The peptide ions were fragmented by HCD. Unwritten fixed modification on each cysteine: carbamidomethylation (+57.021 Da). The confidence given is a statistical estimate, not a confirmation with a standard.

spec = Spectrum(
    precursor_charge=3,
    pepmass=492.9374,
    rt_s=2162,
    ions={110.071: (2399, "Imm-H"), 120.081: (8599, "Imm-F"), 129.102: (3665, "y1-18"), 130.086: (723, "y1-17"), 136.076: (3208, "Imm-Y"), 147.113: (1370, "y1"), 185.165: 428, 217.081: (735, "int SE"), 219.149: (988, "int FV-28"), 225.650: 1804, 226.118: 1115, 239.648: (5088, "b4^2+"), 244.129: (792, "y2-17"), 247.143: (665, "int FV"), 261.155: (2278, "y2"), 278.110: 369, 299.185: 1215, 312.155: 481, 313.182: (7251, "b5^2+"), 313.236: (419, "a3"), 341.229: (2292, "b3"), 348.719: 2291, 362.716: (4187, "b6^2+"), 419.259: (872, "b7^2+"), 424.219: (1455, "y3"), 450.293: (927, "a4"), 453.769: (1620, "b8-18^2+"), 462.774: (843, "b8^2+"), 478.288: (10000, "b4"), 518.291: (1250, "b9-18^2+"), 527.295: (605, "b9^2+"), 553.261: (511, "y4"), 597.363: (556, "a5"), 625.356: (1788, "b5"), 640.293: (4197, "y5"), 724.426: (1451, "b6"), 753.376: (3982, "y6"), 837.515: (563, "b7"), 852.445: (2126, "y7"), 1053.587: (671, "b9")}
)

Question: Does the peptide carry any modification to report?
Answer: No, nothing to report.

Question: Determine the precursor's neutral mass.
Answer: Mass (neutral) 1475.790 Da, computed as (m/z − 1.00728) × 3.

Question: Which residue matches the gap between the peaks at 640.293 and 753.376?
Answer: Subtraction gives 113.083, which matches the residue mass of leucine or isoleucine (L/I) (113.084).

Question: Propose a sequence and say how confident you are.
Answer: RALHFVISEYNK
ID confidence: 99%

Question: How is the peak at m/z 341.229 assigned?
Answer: m/z 341.229 is assigned as b3, that is, the first 3 residues (RAL), charge 1+.

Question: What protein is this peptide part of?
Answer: Cystatin-SA (CST2, P09228), residues 46 to 57.